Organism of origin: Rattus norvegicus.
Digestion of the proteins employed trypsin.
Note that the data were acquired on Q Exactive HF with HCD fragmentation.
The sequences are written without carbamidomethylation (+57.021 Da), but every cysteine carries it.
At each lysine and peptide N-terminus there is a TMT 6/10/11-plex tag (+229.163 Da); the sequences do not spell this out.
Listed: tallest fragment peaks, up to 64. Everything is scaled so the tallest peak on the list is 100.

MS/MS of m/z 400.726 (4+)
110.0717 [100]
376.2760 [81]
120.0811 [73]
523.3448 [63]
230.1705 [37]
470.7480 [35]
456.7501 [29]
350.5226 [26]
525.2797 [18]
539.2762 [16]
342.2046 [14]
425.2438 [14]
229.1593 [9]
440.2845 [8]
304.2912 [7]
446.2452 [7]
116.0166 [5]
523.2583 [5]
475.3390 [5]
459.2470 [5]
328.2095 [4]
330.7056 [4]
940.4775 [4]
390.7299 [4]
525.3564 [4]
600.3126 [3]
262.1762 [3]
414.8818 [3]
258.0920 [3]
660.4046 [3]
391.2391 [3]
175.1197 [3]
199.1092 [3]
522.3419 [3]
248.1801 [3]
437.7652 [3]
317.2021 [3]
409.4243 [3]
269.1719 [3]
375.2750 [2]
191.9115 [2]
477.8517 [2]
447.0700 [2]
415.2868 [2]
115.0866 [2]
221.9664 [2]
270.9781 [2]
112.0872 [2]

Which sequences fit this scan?
1. ARPEPCHFK: 0.99

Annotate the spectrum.
- 110.0717: imm. H
- 112.0872: imm. R-NH3
- 120.0811: imm. F
- 229.1593: b(2)(2+)
- 230.1705: tag ion
- 258.0920: internal PC
- 262.1762: y(2)(2+)
- 269.1719: b(3)-NH3(2+)
- 330.7056: y(3)(2+)
- 342.2046: b(4)(2+)
- 376.2760: y(1)
- 390.7299: b(5)(2+)
- 440.2845: b(2)-NH3
- 459.2470: y(5)(2+)
- 470.7480: b(6)(2+)
- 523.3448: y(2)
- 539.2762: b(7)(2+)
- 660.4046: y(3)

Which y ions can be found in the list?
y1, y2, y3 and y5.

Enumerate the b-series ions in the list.
b2, b4, b5, b6 and b7.

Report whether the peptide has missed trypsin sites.
No missed cleavages.